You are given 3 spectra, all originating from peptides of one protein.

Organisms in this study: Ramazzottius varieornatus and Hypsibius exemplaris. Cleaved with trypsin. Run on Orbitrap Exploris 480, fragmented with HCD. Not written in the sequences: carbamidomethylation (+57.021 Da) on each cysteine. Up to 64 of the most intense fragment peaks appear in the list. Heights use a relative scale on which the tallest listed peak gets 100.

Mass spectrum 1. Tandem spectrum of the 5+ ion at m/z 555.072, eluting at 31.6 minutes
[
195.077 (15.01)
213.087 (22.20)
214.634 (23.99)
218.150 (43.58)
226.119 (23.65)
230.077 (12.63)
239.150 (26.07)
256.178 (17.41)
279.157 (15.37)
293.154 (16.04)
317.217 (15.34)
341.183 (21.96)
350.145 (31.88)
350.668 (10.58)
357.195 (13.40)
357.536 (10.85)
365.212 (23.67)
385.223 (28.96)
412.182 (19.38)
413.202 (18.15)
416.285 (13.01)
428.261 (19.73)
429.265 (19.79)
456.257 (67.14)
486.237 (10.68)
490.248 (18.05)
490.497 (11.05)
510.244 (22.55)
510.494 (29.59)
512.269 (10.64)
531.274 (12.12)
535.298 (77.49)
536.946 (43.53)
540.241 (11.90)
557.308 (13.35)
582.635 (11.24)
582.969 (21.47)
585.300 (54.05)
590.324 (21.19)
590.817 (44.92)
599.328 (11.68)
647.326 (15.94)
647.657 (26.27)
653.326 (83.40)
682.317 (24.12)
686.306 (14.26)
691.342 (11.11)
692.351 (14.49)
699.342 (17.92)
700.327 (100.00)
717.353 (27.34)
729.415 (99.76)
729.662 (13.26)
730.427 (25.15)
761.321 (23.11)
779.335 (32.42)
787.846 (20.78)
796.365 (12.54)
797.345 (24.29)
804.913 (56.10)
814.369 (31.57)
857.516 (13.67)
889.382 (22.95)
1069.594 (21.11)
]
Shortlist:
1. VREAEDNPDHPQADQPDKPSEVVAK	confident, 99%
Peaks accounted for:
int(PD)	213.087
y2	218.150
int(PQ)	226.119
int(DN)	230.077
b2-NH3	239.150
b2	256.178
b5++	293.154
y3	317.217
int(PDK)	341.183
int(PDH)	350.145
b6++	350.668
y10+++	357.195
y7++	365.212
b3	385.223
int(PQAD)	412.182
int(PSEV)	413.202
y4	416.285
a4	428.261
y8++	429.265
b4	456.257
int(PSEVV)	512.269
y10++	535.298
y15+++	536.946
int(PQADQ)	540.241
a5	557.308
y16+++	582.635
y16+++ iso1	582.969
b5	585.300
y11-H2O++	590.324
y11-NH3++	590.817
y11++	599.328
y18+++	653.326
b6-H2O	682.317
b12-NH3++	686.306
y19+++	691.342
y13++	692.351
b6	700.327
y7	729.415
b14-NH3++	779.335
b14++	787.846
y22+++	796.365
b7-NH3	797.345
y15++	804.913
b7	814.369
y8	857.516
y10	1069.594

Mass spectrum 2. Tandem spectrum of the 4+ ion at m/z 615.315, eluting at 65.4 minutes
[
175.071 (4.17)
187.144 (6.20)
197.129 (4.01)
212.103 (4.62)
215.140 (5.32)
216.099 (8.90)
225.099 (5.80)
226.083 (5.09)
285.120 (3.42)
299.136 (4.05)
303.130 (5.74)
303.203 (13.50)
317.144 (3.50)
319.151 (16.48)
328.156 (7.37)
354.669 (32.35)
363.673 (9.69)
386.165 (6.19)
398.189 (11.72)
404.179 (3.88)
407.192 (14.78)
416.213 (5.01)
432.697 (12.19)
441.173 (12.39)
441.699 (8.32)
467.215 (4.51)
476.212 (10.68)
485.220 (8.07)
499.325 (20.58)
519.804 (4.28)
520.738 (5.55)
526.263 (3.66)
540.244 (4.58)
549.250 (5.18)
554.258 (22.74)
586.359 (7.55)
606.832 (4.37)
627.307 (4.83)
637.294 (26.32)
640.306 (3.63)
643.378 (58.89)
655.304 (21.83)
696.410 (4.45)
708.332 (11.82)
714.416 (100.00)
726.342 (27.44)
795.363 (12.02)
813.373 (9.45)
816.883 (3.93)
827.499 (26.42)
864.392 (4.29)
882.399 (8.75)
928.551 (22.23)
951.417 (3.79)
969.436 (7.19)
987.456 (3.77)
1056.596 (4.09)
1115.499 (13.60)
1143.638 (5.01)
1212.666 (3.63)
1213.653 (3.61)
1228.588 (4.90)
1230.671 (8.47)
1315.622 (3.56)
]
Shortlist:
1. HSTDLTASSSAGLSSQTIAGSPVGVK	confident, 99%
Peaks accounted for:
int(SS)	175.071
int(LT-CO)	187.144
int(PV)	197.129
int(LT)	215.140
int(SQ)	216.099
b2	225.099
int(SSQ-H2O)	285.120
int(SQT-H2O)	299.136
int(SSQ)	303.130
y3	303.203
int(SQT)	317.144
b6-H2O++	319.151
b6++	328.156
b7-H2O++	354.669
b7++	363.673
b8-H2O++	398.189
int(SSQT)	404.179
b8++	407.192
int(LSSQ)	416.213
b4	441.173
b9-H2O++	441.699
b10-H2O++	485.220
y5	499.325
y11-H2O++	519.804
b11-H2O++	520.738
a5	526.263
b12-H2O++	549.250
b5	554.258
y6	586.359
y13-H2O++	606.832
a6	627.307
b6-H2O	637.294
y7	643.378
b6	655.304
y8-H2O	696.410
b7-H2O	708.332
y8	714.416
b7	726.342
b8-H2O	795.363
b8	813.373
y9	827.499
b9-H2O	882.399
y10	928.551
b10-H2O	969.436
y11	1056.596
b12	1115.499
y12	1143.638
y13-H2O	1212.666
y13-NH3	1213.653
b13	1228.588
y13	1230.671
b14	1315.622

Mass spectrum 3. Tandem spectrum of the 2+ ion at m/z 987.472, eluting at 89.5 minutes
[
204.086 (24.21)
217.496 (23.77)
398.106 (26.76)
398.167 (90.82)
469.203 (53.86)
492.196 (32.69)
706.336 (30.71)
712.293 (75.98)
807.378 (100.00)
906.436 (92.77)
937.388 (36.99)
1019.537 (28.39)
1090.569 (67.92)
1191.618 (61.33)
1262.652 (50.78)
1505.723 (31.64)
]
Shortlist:
1. (pyro)-QSAAGANEATAIVTTIDDDK	confident, 99%
Peaks accounted for:
b5	398.167
b6	469.203
y4	492.196
y6	706.336
b8	712.293
y7	807.378
y8	906.436
b11-H2O	937.388
y9	1019.537
y10	1090.569
y11	1191.618
y12	1262.652
y14	1505.723

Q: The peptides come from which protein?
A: Uncharacterized protein (RvY_00942-1, A0A1D1UEJ7, Ramazzottius varieornatus).

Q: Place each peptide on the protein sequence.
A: QSAAGANEATAIVTTIDDDK (29-48), VREAEDNPDHPQADQPDKPSEVVAK (104-128), HSTDLTASSSAGLSSQTIAGSPVGVK (177-202).

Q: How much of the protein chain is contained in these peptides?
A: 71 of 267 residues; coverage 27%.